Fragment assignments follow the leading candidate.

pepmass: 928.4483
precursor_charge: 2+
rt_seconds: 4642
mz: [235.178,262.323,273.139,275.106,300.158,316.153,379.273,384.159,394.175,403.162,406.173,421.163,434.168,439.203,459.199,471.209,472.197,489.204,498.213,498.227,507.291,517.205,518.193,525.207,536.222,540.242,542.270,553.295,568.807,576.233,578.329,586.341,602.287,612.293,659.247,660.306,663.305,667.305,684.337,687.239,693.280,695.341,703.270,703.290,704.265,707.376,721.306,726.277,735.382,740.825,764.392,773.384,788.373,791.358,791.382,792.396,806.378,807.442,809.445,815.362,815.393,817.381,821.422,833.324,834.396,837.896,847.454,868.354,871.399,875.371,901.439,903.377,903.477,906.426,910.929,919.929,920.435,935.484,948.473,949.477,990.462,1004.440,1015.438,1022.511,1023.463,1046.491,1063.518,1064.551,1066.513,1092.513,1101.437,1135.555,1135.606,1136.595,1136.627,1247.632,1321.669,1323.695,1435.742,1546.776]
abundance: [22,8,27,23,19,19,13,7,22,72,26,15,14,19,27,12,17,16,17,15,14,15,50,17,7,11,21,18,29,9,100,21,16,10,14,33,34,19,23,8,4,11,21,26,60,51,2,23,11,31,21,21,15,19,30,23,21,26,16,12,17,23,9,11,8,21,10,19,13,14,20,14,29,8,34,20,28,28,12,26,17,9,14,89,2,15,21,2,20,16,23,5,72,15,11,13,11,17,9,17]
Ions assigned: {"b2-H2O": 275.106, "int VEA": 300.158, "int SEV": 316.153, "b3-H2O": 403.162, "int YQN": 406.173, "y5": 507.291, "b4-H2O": 517.205, "b4-NH3": 518.193, "int QNWL": 542.270, "y6": 578.329, "b5-H2O": 703.290, "b5-NH3": 704.265, "y7": 707.376, "b5": 721.306, "y14-H2O++": 773.384, "precursor-NH3++": 919.929, "precursor-NH3++ 13C": 920.435, "y9": 935.484, "y10": 1022.511, "y11": 1135.606, "y12": 1321.669, "y13": 1435.742, "y14-NH3": 1546.776}
Ranking: {"EYQNWLSEVEAFVGGK": "99%"}
Mods: none
Theoretical neutral mass: 1854.8788 Da
Intensity explained: 38%
Bond coverage: 8 of 15
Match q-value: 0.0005
Protein's organism: Chlamydomonas reinhardtii
Measured neutral mass: 1854.882 Da
Stretches of unproven order: E1-Q3, E8-V9, F12-K16

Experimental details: The sample derives from Chlamydomonas reinhardtii. Proteolytic enzyme: trypsin. MS/MS acquired on Q Exactive.